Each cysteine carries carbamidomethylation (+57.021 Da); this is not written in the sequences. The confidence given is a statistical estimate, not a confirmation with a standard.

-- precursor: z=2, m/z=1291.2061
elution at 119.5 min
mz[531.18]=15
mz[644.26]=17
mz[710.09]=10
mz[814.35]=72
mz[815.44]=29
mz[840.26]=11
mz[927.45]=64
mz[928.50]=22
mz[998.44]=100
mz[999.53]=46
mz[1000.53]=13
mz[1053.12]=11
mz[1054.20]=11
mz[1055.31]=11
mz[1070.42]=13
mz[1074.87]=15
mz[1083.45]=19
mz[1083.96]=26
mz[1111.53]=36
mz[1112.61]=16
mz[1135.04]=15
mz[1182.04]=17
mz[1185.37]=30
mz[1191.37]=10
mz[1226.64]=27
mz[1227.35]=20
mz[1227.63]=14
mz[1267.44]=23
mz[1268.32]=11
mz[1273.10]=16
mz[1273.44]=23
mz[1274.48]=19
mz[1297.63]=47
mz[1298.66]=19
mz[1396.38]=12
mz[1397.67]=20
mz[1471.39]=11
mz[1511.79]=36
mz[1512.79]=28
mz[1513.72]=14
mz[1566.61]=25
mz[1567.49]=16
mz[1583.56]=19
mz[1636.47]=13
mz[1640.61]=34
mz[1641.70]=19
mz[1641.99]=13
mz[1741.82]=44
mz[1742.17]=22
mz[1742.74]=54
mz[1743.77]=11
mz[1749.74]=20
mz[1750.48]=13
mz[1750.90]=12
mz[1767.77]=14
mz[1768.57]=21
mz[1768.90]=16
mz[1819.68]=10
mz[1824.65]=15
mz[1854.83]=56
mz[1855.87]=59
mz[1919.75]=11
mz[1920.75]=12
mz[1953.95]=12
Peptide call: VTNTPDVLTEDVADIAIGLLLATAR [50%] or VTNTPDVLTEDVADIALGLLLATAR [50%]
I/L variants: identical fragment masses.
Observed mass: 2580.398 Da
Marked peaks, assuming the first:
* 531.18 = y5
* 644.26 = y6
* 710.09 = b7-17
* 814.35 = y8
* 815.44 = y8 M+1
* 840.26 = b8
* 927.45 = y9
* 928.50 = y9 M+1
* 998.44 = y10
* 999.53 = y10 M+1
* 1070.42 = b10
* 1083.96 = y21(2+)
* 1111.53 = y11
* 1112.61 = y11 M+1
* 1185.37 = b11
* 1226.64 = y12
* 1267.44 = b12-17
* 1268.32 = b12-17 M+1
* 1297.63 = y13
* 1298.66 = y13 M+1
* 1511.79 = y15
* 1512.79 = y15 M+1
* 1566.61 = b15-17
* 1567.49 = b15-17 M+1
* 1583.56 = b15
* 1640.61 = y16
* 1641.70 = y16 M+1
* 1741.82 = y17
* 1749.74 = b17-18
* 1767.77 = b17
* 1824.65 = b18
* 1854.83 = y18
* 1855.87 = y18 M+1
* 1953.95 = y19

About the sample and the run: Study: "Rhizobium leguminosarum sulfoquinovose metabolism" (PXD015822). This sample is of Rhizobium cf. leguminosarum origin. Sample conditions: material: whole cell lysate; treatment: sulfoquinovose. Protease used: trypsin. MS/MS on LTQ Orbitrap Elite, fragmentation by CID. Expect fragment mass errors of up to 0.5 m/z.